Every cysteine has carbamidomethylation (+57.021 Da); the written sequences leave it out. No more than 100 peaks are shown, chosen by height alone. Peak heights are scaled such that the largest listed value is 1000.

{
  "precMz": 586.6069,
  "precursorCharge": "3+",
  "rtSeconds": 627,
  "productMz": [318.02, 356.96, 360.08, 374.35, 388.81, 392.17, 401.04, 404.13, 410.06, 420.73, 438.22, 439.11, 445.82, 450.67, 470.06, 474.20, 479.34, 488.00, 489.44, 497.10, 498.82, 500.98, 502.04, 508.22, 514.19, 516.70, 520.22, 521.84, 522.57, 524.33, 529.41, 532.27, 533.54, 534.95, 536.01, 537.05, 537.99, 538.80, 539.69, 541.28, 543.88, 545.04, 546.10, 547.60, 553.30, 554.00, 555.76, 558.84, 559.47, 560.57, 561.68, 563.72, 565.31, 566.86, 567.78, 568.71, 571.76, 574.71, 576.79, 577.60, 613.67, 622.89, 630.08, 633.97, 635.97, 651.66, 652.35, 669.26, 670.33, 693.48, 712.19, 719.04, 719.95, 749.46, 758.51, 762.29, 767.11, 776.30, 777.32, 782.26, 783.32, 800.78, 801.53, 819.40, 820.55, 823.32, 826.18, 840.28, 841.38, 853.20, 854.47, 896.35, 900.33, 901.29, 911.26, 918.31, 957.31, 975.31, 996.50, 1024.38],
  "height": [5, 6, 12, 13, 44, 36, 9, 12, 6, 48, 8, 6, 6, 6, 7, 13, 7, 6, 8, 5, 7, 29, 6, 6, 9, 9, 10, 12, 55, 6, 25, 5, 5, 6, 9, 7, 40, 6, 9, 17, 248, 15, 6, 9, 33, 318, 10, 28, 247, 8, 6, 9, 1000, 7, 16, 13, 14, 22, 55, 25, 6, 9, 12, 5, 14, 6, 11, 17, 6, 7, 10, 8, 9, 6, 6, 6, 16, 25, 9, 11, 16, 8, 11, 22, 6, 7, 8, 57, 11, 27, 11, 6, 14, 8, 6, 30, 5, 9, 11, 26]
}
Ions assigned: 392.17 is y6 2+; 840.28 is y7; 420.73 is y7 2+; 543.88 is y14 3+; 819.40 is b7; 918.31 is b8; 554.00 is b10 2+; 820.55 is b7 isotope; 841.38 is y7 isotope
Matches:
- ELRDM[+15.9949]TGVGMM[+31.9898]DAKR	very low
Neutral mass: 1756.799 Da

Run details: The sample was sourced from Trichococcus patagoniensis. Recorded for this sample: strain: DSM 18806T; material: cells; treatment: growth at 0 °C; extract: French press lysate, in-gel tryptic digest; fraction: gel slice c. The protein sample was treated with trypsin for digestion. Instrument = LTQ Orbitrap; fragmentation = CID. Fragment masses are of low resolution, good to about 0.5 m/z.